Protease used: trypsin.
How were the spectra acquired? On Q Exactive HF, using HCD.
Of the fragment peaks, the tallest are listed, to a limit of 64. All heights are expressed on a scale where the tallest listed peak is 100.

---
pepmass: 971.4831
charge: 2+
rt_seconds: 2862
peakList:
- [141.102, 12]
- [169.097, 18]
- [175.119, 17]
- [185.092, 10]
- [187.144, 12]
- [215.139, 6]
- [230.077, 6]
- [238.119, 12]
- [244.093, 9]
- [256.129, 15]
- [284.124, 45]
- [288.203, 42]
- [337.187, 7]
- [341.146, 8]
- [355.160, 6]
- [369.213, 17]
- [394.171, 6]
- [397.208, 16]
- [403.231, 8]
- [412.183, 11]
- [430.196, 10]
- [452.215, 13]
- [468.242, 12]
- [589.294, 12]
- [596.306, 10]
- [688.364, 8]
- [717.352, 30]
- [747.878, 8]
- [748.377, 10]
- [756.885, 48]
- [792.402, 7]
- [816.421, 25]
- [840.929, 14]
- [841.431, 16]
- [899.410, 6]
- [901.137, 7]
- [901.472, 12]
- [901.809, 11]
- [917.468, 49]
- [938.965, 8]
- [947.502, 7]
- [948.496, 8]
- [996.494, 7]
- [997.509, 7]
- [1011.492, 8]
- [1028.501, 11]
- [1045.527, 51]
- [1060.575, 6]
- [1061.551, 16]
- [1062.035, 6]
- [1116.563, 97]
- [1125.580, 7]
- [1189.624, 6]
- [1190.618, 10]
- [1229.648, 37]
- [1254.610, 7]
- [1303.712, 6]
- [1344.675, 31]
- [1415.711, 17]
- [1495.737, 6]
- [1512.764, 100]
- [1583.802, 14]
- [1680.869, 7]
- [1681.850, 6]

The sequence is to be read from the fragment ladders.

For precursor m/z 971.4831 and charge 2+: neutral mass 1940.952 Da.

Beginning at water plus a proton (19.018), read the y ions from the C-terminus:
y1 175.119: +156.101 = R
y2 288.203: +113.084 = L/I
y3 403.231: +115.028 = D
y4 589.294: +186.063 = E(+57.02)
y5 717.352: +128.058 = Q
y6 816.421: +99.069 = V
y7 917.468: +101.047 = T
y8 1045.527: +128.059 = Q
y9 1116.563: +71.036 = A
y10 1229.648: +113.085 = L/I
y11 1344.675: +115.027 = D
y12 1415.711: +71.036 = A
y13 1512.764: +97.053 = P
y14 1583.802: +71.038 = A
y15 1680.869: +97.067 = P
Whole peptide (MH+) minus the last y ion: 261.09 = possibly C(+57.02) + T, or M(+15.99) + N

Combined: [261.09]PAPADLAQTVQE(+57.02)DLR. These steps give only the mass of each gap. Any L could be I.

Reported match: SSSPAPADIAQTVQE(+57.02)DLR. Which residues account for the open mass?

- SSS: calculated 261.096, observed 261.09
The whole peptide comes to 1940.944 Da, against 1940.952 measured.

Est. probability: 0.85
Lower-ranked matches: SSSPAPADIAQTVQED(+57.02)LR (0.05)
Interpreted peaks (top candidate): 141.102 is int(PA-CO), 169.097 is int(PA), 175.119 is y1, 185.092 is int(SP), 238.119 is int(SPA-H2O), 244.093 is b3-H2O, 256.129 is int(SPA), 284.124 is int(PAD), 288.203 is y2, 337.187 is int(PAPA), 341.146 is b4-H2O, 355.160 is int(APAD), 397.208 is int(PADI), 403.231 is y3, 412.183 is b5-H2O, 430.196 is b5, 452.215 is int(PAPAD), 468.242 is int(PADIA), 589.294 is y4, 596.306 is int(PADIAQ), 717.352 is y5, 747.878 is y13-H2O 2+, 748.377 is y13-NH3 2+, 756.885 is y13 2+, 792.402 is y14 2+, 816.421 is y6, 840.929 is y15 2+, 841.431 is y15 2+ isotope, 917.468 is y7, 1028.501 is y8-NH3, 1045.527 is y8, 1116.563 is y9, 1229.648 is y10, 1344.675 is y11, 1415.711 is y12, 1495.737 is y13-NH3, 1512.764 is y13, 1583.802 is y14, 1680.869 is y15